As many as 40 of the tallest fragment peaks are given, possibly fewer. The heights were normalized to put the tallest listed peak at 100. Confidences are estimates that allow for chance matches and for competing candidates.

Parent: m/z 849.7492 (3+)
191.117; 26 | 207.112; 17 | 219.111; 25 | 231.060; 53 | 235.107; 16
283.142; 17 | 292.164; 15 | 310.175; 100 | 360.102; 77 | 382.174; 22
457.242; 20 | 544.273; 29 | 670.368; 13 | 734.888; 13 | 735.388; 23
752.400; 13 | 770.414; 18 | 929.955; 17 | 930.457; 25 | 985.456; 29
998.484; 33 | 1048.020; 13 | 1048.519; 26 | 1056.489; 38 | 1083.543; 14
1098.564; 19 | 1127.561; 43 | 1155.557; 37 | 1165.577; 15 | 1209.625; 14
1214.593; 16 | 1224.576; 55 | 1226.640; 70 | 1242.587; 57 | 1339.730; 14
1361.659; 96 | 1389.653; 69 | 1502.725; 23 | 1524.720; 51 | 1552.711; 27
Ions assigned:
- 998.484: y16++
- 1048.519: y17++ M+1
- 191.117: a2
- 219.111: b2
- 930.457: y15++ M+1
- 382.174: b3
- 929.955: y15++
- 1083.543: y18++
- 1048.020: y17++
Possible sequences:
1) AFYAVHAER(+28.03)PFYGELVEFMSR	0.25
2) AFYAVHAERPFYGELVEFMSR(+28.03)	0.15

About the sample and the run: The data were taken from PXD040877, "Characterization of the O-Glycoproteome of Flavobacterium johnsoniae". The biological source of the sample is Flavobacterium johnsoniae UW101. Recorded for this sample: strain: UW101; material: soluble fraction; extract: SDS-PAGE gel bands, trypsin digest. Peptides were produced with trypsin as the protease. MS used: Orbitrap Fusion Lumos.